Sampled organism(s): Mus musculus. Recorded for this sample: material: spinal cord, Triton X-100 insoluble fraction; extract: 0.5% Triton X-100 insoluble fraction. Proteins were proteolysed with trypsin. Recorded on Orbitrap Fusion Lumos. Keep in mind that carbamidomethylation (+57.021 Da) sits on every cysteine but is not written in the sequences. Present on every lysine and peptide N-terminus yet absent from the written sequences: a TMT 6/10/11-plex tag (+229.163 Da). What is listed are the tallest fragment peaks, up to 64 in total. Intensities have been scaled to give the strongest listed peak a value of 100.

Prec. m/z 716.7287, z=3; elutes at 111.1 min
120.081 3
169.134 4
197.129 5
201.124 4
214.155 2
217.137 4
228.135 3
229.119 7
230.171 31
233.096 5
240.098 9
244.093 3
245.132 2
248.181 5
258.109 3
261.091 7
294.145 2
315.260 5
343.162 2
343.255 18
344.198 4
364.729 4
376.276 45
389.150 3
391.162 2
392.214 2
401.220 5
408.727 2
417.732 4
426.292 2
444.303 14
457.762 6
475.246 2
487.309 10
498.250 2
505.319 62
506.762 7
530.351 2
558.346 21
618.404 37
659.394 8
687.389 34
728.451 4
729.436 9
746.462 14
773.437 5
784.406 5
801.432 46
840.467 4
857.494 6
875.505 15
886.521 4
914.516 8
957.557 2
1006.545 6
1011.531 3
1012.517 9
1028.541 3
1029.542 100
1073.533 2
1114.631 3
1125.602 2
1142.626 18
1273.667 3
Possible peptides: {"LTNENLDLMEQLEK": "99%"}
Error: +4.3 ppm
Cleavages seen: 13 of 13
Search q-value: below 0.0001
Protein: Unconventional myosin-Va (Myo5a, D3Z4J3)
Residues: 1408-1421
Protein's organism: Mus musculus
Residues whose order the peaks leave open: none
Matched peaks: 1029.542: b7 | 505.319: y2 | 801.432: b5 | 376.276: y1 | 618.404: y3 | 687.389: b4 | 230.171: intact tag | 558.346: b3 | 1142.626: b8 | 343.255: b1 | 875.505: y5 | 444.303: b2 | 746.462: y4 | 487.309: y2-H2O | 729.436: y4-NH3 | 1012.517: b7-NH3 | 240.098: int EQ-H2O | 914.516: b6 | 659.394: a4 | 261.091: int ME | 229.119: int LD | 857.494: y5-H2O | 1006.545: y6 | 773.437: a5 | 233.096: int ME-CO | 315.260: a1 | 784.406: b5-NH3 | 201.124: int LD-CO | 886.521: a6 | 364.729: y4-H2O²⁺ | 728.451: y4-H2O | 217.137: int LM-CO | 258.109: int EQ | 1114.631: a8 | 228.135: int NL | 389.150: int MEQ | 1273.667: b9 | 1011.531: b7-H2O | 244.093: int NE | 343.162: int NLD | 426.292: b2-H2O | 245.132: int LM | 530.351: a3 | 1125.602: b8-NH3